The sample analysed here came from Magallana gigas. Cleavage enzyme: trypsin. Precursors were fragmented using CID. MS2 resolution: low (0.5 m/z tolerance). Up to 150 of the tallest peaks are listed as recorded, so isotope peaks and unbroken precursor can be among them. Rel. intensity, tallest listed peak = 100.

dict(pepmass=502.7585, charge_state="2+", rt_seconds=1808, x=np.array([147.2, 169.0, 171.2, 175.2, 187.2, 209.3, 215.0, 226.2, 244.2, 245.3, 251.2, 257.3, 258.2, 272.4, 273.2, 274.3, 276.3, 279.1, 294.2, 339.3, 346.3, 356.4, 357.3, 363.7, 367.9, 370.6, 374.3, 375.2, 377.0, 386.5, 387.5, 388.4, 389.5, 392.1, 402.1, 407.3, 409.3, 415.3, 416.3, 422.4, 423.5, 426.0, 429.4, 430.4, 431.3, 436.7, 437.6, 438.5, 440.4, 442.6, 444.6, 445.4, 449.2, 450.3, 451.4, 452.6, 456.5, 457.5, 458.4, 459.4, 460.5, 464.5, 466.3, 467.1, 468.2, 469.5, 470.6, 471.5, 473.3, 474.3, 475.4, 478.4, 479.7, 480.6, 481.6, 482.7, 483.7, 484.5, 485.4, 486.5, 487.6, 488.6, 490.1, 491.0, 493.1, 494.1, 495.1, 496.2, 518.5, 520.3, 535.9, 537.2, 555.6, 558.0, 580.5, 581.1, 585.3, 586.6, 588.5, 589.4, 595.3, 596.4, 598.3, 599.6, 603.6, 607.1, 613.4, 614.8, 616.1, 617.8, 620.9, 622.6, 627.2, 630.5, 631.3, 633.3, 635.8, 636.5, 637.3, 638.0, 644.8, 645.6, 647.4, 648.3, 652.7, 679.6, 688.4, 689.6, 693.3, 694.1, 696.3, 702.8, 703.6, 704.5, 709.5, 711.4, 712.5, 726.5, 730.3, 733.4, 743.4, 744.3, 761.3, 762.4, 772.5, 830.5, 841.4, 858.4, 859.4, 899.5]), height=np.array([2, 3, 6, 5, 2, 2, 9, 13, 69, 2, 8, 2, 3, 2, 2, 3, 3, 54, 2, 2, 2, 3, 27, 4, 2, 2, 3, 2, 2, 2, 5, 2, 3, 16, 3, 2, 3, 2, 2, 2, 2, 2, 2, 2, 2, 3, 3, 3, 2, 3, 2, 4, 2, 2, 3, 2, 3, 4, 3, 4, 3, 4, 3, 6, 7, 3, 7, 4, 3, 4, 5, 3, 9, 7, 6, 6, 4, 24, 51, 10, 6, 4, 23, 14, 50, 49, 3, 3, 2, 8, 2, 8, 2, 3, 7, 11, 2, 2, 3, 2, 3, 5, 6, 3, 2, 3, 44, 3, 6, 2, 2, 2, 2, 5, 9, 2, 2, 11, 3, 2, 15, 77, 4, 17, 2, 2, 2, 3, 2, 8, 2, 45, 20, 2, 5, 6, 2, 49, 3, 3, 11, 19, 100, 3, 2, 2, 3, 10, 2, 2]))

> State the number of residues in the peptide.
Number of residues: 8.

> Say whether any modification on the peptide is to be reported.
Yes, the peptide is modified: dioxidation on M2.

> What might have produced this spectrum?
DM(diox)IQQLPK
Confidence in the match: 90%

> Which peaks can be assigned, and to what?
b(6) at 761.3 | y(2) at 244.2 | b(2) at 279.1 | y(4) at 485.4 | y(6) at 726.5 | y(5) at 613.4 | y(3) at 357.3 | b(6)-NH3 at 744.3 | b(5) at 648.3 | b(3) at 392.1 | y(2)-H2O at 226.2 | b(6)-H2O at 743.4 | y(4) M+1 at 486.5 | b(7) at 858.4 | b(5)-NH3 at 631.3 | b(4) at 520.3 | b(6) M+1 at 762.4 | b(7)-NH3 at 841.4 | y(1) at 147.2 | b(7) M+1 at 859.4

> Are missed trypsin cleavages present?
Missed sites: 0.

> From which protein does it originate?
ATP synthase subunit b (A0A8W8J0D1), residues 294 to 301 (shared; other genes: 9).